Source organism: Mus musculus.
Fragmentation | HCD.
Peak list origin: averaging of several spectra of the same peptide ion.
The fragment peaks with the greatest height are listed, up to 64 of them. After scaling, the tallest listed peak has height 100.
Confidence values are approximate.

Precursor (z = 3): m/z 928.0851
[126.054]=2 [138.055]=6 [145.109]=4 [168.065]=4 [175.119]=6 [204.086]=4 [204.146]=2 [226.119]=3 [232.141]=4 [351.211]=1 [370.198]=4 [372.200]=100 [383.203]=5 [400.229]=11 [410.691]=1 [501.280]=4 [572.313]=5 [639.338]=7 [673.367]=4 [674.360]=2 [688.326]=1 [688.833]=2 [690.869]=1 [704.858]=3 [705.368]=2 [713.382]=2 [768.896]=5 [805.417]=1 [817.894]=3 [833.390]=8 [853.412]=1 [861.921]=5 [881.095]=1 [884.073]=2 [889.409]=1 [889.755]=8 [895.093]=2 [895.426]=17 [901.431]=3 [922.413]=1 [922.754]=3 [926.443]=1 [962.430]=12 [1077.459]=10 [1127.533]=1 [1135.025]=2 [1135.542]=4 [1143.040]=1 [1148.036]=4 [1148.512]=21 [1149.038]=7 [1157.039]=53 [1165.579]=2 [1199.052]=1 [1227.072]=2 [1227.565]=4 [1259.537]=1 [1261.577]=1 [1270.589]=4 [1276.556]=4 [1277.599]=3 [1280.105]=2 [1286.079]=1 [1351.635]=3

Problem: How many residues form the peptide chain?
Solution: The peptide has 24 residues.

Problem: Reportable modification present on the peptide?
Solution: Yes, the peptide has an iTRAQ 4-plex tag on the N-terminus, phosphorylation on T3 and carbamidomethylation on C18.

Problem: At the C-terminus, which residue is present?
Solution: The residue is arginine (R).

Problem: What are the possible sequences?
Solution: (+144.10)-SGT(+79.97)PPRPGSVTNMQADEC(+57.02)TATPQR 0.95

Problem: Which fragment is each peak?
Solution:
- whole tag, 145.109
- y1, 175.119
- a1, 204.146
- int. PQ, 226.119
- b1, 232.141
- int. PPR, 351.211
- b3-H3PO4, 372.200
- y3-NH3, 383.203
- y3, 400.229
- b6 2+, 410.691
- y4, 501.280
- y5, 572.313
- b12-H3PO4 2+, 639.338
- y6, 673.367
- y6 isotope, 674.360
- b12 2+, 688.326
- b12 2+ isotope, 688.833
- b13-H3PO4 2+, 704.858
- b13-H3PO4 2+ isotope, 705.368
- b14-H3PO4 2+, 768.896
- y7, 833.390
- b16-H3PO4 2+, 861.921
- parent-H3PO4 3+, 895.426
- parent-NH3 3+, 922.413
- parent-NH3 3+ isotope, 922.754
- b17-H3PO4 2+, 926.443
- y8, 962.430
- y9, 1077.459
- y21-H2O 2+, 1148.036
- y10, 1148.512
- y21 2+, 1157.039
- y23-H3PO4 2+, 1227.072
- y23-H3PO4 2+ isotope, 1227.565
- y11-NH3, 1259.537
- y11, 1276.556